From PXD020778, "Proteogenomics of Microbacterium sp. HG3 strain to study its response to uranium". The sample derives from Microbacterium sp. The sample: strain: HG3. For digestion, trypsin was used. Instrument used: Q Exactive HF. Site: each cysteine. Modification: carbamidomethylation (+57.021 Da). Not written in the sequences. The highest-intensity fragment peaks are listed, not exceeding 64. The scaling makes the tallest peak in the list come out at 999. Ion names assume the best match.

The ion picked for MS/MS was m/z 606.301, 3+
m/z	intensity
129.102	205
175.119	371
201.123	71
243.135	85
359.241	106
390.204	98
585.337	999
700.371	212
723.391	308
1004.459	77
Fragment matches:
mz,ion
175.119,y1 +R
359.241,y3 +AL
585.337,y5 +PE
700.371,y6 +D
1004.459,b10
201.123,internal LS
Possible sequences:
1. KM(+15.99)LSNQGGGDIDPEALR: high
Modified residues: oxidation on M2
Cleavages seen: 5 of 16
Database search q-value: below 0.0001
Residues the ladder does not order: K1-D10, P13-E14, A15-L16